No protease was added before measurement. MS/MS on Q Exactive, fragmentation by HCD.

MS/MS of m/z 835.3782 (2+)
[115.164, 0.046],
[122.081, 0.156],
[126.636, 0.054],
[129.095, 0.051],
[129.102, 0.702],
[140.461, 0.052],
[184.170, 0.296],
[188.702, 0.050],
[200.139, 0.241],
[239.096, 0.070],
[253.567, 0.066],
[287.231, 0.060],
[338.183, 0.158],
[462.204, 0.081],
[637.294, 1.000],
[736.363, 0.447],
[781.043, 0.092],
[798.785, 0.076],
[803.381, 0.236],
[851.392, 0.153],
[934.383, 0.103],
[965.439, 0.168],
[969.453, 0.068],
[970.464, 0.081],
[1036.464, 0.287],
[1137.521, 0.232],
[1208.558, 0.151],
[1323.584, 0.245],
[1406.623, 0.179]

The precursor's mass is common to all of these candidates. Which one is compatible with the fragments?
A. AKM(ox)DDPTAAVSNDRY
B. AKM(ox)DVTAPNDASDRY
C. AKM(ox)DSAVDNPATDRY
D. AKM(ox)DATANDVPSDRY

Chosen: D (AKM(ox)DATANDVPSDRY).

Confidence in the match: confident, 99%
Annotated peaks:
ion	m/z
y(5)	637.294
y(6)	736.363
y(9)	1036.464
y(12)	1323.584
b(2)	200.139
parent-CH4SO++	803.381
y(10)	1137.521
y(13)-CH4SO	1406.623
y(8)	965.439
y(2)	338.183
y(7)	851.392
y(11)	1208.558
b(9)	934.383
b(4)	462.204